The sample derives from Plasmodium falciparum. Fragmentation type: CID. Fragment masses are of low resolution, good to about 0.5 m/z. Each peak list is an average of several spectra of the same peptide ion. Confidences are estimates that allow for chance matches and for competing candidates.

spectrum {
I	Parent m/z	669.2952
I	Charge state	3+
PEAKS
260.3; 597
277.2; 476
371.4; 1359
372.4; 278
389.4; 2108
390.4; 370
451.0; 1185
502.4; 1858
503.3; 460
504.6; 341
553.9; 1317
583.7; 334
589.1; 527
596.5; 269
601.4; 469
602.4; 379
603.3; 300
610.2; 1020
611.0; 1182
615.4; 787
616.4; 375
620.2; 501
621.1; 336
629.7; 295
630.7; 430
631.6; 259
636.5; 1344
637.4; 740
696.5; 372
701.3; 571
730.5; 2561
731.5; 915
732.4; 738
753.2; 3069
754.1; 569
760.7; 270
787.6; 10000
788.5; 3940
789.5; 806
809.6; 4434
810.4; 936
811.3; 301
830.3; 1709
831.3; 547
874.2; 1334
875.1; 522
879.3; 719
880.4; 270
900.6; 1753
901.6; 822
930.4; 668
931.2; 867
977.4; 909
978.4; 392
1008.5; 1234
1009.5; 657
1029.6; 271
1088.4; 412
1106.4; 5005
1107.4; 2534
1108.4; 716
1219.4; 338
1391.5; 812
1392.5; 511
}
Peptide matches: {"MTGS[Phospho]DEEFEIGDILEIK": "60%", "MT[Phospho]GSDEEFEIGDILEIK": "40%"}
Localization is not certain.
Marked peaks (top candidate): y2 (260.3) | y3-H2O (371.4) | y3 (389.4) | y3 isotope (390.4) | y8++ (451.0) | y4 (502.4) | y4 isotope (503.3) | b9++ (553.9) | y10++ (589.1) | b10-H2O++ (601.4) | b10++ (610.2) | y5 (615.4) | y5 isotope (616.4) | b12++ (696.5) | b6 (701.3) | y6 (730.5) | y6 isotope (731.5) | b13++ (753.2) | y7 (787.6) | y7 isotope (788.5) | b14++ (809.6) | b7 (830.3) | b7 isotope (831.3) | b15++ (874.2) | y8 (900.6) | y8 isotope (901.6) | b8 (977.4) | b8 isotope (978.4) | b9-H3PO4 (1008.5) | b9-H3PO4 isotope (1009.5) | y9 (1029.6) | b9-H2O (1088.4) | b9 (1106.4) | b9 isotope (1107.4) | b10 (1219.4) | b12 (1391.5) | b12 isotope (1392.5)